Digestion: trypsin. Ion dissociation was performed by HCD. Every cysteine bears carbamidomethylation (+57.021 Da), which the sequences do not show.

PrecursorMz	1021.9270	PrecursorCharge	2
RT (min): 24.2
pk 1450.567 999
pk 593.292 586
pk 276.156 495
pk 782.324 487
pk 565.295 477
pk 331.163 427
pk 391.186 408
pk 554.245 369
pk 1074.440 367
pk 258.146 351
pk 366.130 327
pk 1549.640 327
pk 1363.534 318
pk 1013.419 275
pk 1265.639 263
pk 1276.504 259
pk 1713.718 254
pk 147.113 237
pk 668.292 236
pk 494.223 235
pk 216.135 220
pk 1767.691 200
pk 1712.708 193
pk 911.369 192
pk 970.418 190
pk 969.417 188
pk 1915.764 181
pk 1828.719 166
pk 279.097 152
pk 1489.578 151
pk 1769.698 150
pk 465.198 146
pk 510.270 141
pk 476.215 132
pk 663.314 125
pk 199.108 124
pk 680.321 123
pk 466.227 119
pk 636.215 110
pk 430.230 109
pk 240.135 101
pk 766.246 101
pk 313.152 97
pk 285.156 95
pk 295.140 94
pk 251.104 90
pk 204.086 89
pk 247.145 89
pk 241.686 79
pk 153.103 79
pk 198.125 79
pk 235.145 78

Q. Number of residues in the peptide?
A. Residues: 17.

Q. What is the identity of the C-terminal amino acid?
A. Residue: lysine (K).

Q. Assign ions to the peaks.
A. {"147.11": "y1", "198.13": "b2-H2O", "199.11": "b2-NH3", "216.14": "b2", "251.10": "DY-CO internal", "258.15": "y2-H2O", "276.16": "y2", "279.10": "DY internal", "313.15": "b3-H2O", "331.16": "b3", "366.13": "SDY internal", "391.19": "y3", "465.20": "SDYV internal", "466.23": "a4", "476.22": "b4-H2O", "494.22": "b4", "554.25": "y4", "565.30": "a5", "593.29": "b5", "668.29": "y5", "680.32": "b6", "782.32": "y6", "911.37": "y7", "969.42": "b9", "970.42": "b9 isotope", "1013.42": "prec-NH3(2+)", "1074.44": "y8", "1276.50": "y10", "1363.53": "y11", "1450.57": "y12", "1489.58": "b13", "1549.64": "y13", "1712.71": "y14", "1713.72": "y14 isotope", "1767.69": "b15"}

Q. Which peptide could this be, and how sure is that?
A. KSDYVSSSDYENNYDEK [98%]

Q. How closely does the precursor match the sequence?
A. The theoretical m/z is 1021.9267, which gives an error of +0.3 ppm.

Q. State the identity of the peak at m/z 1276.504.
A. The annotation at m/z 1276.504 is y10, which stands for the last 10 residues (SDYENNYDEK), charge 1+.

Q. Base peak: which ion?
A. The annotation at m/z 1450.567 is y12, which stands for the last 12 residues (SSSDYENNYDEK), charge 1+.